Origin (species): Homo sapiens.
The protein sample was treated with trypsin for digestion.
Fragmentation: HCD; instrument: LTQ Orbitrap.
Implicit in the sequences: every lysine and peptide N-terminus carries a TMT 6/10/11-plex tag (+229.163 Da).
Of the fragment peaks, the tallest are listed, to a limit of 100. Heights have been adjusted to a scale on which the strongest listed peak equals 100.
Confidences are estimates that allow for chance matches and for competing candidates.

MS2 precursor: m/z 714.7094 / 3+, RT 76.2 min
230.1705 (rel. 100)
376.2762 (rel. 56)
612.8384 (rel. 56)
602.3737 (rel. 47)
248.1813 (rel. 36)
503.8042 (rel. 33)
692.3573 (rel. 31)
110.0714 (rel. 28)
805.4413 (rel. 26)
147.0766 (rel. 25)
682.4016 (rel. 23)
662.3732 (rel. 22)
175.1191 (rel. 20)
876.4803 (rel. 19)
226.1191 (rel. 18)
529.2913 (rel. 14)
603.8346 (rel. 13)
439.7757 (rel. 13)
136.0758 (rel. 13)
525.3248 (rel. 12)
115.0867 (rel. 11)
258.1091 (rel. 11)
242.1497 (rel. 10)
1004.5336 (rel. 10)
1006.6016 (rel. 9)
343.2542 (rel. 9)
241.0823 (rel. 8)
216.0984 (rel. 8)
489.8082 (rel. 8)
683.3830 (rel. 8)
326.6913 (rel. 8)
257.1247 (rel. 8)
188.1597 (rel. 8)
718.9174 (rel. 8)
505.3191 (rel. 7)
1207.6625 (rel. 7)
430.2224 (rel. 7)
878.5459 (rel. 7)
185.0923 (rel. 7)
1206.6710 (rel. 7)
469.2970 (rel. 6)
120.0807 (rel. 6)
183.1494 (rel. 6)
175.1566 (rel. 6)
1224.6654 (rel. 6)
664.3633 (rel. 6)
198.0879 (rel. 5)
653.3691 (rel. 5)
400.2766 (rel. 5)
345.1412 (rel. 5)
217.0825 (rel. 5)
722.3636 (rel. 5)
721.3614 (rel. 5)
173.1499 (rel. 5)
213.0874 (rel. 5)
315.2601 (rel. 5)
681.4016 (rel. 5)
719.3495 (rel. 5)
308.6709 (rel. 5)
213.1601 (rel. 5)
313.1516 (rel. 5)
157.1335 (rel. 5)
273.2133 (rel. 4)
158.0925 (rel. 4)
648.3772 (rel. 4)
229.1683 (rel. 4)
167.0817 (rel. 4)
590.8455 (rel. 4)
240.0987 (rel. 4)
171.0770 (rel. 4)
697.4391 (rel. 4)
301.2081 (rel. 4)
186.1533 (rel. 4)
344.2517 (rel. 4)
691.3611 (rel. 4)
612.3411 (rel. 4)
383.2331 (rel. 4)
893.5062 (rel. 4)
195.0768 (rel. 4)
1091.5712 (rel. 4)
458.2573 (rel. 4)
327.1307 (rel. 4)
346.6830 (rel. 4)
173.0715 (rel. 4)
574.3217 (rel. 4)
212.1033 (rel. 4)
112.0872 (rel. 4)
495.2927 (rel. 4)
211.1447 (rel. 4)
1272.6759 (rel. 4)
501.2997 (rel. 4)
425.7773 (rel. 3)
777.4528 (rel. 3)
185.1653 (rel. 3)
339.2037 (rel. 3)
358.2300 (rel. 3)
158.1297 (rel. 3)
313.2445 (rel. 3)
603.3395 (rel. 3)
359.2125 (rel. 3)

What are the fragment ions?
[(110.0714, "immonium H"), (112.0872, "immonium R-NH3"), (147.0766, "y1"), (230.1705, "cleaved tag"), (257.1247, "y2-H2O"), (258.1091, "y2-NH3"), (326.6913, "b3 2+"), (345.1412, "y3-NH3"), (383.2331, "b4 2+"), (439.7757, "b5 2+"), (495.2927, "b6-NH3 2+"), (503.8042, "b6 2+"), (505.3191, "b2-H2O"), (603.8346, "b7-H2O 2+"), (612.8384, "b7 2+"), (653.3691, "b8-H2O 2+"), (662.3732, "b8 2+"), (718.9174, "b9 2+"), (878.5459, "b5"), (1006.6016, "b6"), (1206.6710, "b7-H2O"), (1224.6654, "b7")]

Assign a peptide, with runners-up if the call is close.
RHEILQW[Dioxidation]VLQTDSQQ
Estimated confidence: 90%

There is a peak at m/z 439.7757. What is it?
m/z 439.7757 is labelled b5 2+, which refers to the first 5 residues (RHEIL), charge 2+.

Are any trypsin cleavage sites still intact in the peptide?
missed=1; after R1.